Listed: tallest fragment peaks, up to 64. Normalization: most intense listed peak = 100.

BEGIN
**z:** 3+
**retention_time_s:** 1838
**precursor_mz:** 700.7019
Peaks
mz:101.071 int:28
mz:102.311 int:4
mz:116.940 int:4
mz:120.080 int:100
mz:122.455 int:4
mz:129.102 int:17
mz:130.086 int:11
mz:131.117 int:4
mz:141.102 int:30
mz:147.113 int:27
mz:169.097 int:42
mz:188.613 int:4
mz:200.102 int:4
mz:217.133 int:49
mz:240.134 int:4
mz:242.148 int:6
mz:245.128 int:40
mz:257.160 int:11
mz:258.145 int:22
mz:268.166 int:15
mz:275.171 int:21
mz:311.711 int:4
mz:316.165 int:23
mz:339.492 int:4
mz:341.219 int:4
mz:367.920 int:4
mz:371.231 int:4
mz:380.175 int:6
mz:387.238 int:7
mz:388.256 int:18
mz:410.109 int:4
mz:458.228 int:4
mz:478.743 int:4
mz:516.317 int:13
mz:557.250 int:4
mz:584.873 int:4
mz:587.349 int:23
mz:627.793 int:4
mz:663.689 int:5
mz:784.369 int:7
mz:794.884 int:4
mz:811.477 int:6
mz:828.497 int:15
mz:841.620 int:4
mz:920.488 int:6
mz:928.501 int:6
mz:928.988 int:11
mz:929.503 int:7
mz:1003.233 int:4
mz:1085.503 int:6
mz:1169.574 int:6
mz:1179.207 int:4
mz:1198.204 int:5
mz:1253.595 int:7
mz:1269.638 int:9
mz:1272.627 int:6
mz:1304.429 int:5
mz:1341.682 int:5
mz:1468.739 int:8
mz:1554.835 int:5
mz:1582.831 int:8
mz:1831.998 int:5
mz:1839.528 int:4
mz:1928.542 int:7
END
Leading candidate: FPAVETRNNNQQLAQLQK as its M+1 isotope
Confidence in the match: less likely, 30%
Runners-up: FPAVETRN[Deamidated]NNQQLAQLQK (less likely, 15%); FPAVETRNNN[Deamidated]QQLAQLQK (less likely, 15%); FPAVETRNN[Deamidated]NQQLAQLQK (less likely, 15%)
Precursor neutral mass: 2099.084 Da (M+1 peak)
Fragment matches (top candidate): 147.11 [y1] | 275.17 [y2] | 388.26 [y3] | 516.32 [y4] | 587.35 [y5] | 828.50 [y7] | 245.13 [b2] | 316.17 [b3] | 129.10 [y1-H2O] | 130.09 [y1-NH3] | 257.16 [y2-H2O] | 258.15 [y2-NH3] | 371.23 [y3-NH3] | 811.48 [y7-NH3] | 1253.60 [b11-H2O] | 627.79 [b11-NH3++] | 217.13 [a2] | 141.10 [internal PA-CO] | 169.10 [internal PA] | 200.10 [internal AQ] | 242.15 [internal QL] | 268.17 [internal PAV] | 101.07 [imm Q] | 120.08 [imm F]

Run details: The sample was sourced from Homo sapiens. Proteolysis: trypsin. The spectra were recorded with HCD fragmentation.